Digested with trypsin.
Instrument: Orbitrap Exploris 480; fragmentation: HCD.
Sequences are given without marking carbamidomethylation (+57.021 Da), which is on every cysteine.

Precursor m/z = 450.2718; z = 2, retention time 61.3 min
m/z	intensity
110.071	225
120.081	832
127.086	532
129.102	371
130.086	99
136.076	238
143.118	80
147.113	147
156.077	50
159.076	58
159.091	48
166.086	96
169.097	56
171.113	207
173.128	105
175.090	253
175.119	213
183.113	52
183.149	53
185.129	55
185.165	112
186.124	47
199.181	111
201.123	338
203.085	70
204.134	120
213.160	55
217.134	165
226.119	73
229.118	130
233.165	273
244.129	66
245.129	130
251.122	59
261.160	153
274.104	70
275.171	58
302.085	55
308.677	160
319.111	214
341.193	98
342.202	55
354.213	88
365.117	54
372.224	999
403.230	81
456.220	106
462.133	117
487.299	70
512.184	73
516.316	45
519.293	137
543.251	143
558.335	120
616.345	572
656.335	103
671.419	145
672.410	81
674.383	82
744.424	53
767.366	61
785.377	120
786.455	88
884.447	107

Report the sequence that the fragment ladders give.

Neutral mass 898.529 Da (precursor m/z 450.2718, 2+).

Stepping through the y ions from the C-terminus, beginning from water plus a proton (19.018):
y1 147.113: +128.095 = K
y2 204.134: +57.021 = G
y3 275.171: +71.037 = A
y4 372.224: +97.053 = P
y5 519.293: +147.069 = F
y6 616.345: +97.052 = P
y8 786.455: +170.110 = perhaps A + V, or G + L/I (order unknown)
Difference between MH+ and the last y ion: 113.08 = L/I

Reading, N- to C-terminus: L{170.110}PFPAGK (unresolved stretches are given as masses). L stands for leucine or isoleucine, which have the same mass.

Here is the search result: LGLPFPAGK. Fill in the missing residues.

170.110 Da is GL, whose residues add up to 170.106.
Calculated mass 898.528 Da; observed 898.529 Da.

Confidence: 99%
Annotated peaks: 372.224 -> y4; 120.081 -> Imm-F; 616.345 -> y6; 129.102 -> y1-H2O; 171.113 -> b2; 308.677 -> y6 2+; 147.113 -> y1; 519.293 -> y5; 204.134 -> y2; 130.086 -> y1-NH3; 786.455 -> y8; 354.213 -> y4-H2O; 143.118 -> a2; 226.119 -> internal PAG; 275.171 -> y3; 186.124 -> y2-H2O